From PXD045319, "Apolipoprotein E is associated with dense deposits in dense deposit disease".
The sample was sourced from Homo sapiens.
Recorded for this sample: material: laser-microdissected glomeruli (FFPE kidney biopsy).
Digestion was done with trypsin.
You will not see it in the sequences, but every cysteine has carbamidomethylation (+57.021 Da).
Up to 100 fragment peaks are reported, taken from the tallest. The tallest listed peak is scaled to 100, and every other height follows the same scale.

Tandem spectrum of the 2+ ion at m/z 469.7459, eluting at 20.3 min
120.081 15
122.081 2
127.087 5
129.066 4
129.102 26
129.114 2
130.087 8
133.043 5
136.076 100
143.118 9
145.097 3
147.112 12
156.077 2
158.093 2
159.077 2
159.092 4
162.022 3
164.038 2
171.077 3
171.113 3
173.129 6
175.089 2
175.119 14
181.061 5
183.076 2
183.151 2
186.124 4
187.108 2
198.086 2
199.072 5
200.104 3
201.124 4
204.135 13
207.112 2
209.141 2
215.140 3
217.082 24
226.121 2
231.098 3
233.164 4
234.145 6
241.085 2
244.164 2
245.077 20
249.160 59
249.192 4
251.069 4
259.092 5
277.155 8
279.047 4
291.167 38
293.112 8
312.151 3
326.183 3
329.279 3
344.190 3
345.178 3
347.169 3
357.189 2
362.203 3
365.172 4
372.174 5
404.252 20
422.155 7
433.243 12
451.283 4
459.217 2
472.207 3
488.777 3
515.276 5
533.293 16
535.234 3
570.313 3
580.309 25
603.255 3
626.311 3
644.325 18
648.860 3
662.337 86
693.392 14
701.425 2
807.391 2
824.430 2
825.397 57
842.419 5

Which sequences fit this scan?
1) LYEQ[Deamidated]LSGK, 0.99

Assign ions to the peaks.
imm. Y = 136.08; y6 = 662.34; a2 = 249.16; y7 = 825.40; y3 = 291.17; y1-18 = 129.10; y4 = 404.25; y6-18 = 644.33; y5 = 533.29; y2 = 204.14; y1 = 147.11; y1-17 = 130.09; internal-YE = 293.11; b2 = 277.16; internal-YEQ[Deamidated] = 422.16; internal-LS-28 = 173.13; internal-EQ[Deamidated] = 259.09; y5-18 = 515.28; internal-EQ[Deamidated]L = 372.17; y2-18 = 186.12; internal-LS = 201.12; b4 = 535.23; internal-EQ[Deamidated]-28 = 231.10; y7-18 = 807.39; y2-17 = 187.11

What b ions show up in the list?
b2 and b4.

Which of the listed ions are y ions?
y1, y2, y3, y4, y5, y6 and y7.